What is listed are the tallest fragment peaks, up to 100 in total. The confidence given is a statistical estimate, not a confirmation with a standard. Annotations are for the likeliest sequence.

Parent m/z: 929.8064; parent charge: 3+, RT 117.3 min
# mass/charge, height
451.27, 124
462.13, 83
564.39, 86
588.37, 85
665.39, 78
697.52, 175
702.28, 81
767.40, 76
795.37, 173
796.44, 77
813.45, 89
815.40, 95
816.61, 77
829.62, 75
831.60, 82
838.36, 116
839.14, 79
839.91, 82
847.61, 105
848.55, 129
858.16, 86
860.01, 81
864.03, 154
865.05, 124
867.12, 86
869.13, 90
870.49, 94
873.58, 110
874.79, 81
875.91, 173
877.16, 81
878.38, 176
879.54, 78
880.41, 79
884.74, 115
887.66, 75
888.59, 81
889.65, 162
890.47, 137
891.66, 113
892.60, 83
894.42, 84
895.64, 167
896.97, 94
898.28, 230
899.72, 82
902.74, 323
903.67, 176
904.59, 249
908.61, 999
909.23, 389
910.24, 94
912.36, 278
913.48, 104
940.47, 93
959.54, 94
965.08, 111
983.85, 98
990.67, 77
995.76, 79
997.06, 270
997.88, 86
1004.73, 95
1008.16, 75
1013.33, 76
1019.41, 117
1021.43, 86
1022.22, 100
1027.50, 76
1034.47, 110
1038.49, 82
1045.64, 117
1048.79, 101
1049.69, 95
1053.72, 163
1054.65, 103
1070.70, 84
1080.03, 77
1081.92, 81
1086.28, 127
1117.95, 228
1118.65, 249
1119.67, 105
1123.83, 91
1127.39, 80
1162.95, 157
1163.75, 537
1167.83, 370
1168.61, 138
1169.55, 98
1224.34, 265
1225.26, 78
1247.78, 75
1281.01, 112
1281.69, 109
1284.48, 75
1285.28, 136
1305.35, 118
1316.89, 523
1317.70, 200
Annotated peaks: y7+ 795.37, y8+ 908.61, y9+ 1045.64, y11+ 1247.78, b5+ 904.59, b13++ 940.47, b14++ 997.06, b15++ 1053.72, b17++ 1167.83, b18++ 1224.34, b20++ 1316.89, y6-NH3+ 665.39, y9-H2O+ 1027.50, y7+ isotope 796.44
Rank 1: [TMTpro]-IM[Oxidation]PLEDMNEFTTHILEVINAH
Match probability: 0.80
Runners-up: [TMTpro]-IMPLEDM[Oxidation]NEFTTHILEVINAH, 0.20
Too few site-determining ions to place the modification firmly.
Species: Homo sapiens | Neutral mass: 2786.397 Da

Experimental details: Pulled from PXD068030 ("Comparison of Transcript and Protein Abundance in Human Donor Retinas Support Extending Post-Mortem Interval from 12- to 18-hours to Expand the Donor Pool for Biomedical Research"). Taxon: Homo sapiens. Recorded for this sample: material: retina (macular punch inferior to fovea); mixed in multiplex: post-mortem interval 12 h and 18 h, 7 donors; fraction: high pH fraction 31% acetonitrile. The enzyme used for digestion was trypsin. Instrument and fragmentation method: Orbitrap Eclipse, CID. Low-resolution MS/MS; allow 0.5 m/z on fragment masses.